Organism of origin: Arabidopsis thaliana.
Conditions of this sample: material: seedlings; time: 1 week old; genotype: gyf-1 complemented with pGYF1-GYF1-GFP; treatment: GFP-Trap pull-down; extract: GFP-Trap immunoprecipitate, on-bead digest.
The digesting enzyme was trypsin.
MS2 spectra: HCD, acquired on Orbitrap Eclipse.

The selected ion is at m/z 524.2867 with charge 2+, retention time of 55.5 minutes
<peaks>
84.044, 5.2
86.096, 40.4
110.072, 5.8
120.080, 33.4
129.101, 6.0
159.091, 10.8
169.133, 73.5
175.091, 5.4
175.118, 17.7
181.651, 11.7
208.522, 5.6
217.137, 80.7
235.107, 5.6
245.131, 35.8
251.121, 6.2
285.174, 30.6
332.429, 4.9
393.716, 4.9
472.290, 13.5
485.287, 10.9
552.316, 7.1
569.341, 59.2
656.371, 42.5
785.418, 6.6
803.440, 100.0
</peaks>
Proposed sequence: LMFSPPSLR 99%
Formula: C48H78N12O12S | Monoisotopic mass: 1046.5583 Da | Mass error: +0.5 ppm | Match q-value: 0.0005 | Neutral mass: 1046.559 Da | Order not shown by the fragments: L1-M2, P6-L8
Peak labels:
175.118	y1
472.290	y4
569.341	y5
285.174	y5^2+
656.371	y6
803.440	y7
245.131	b2
552.316	y5-17
217.137	a2
235.107	FS internal
86.096	imm L/I
120.080	imm F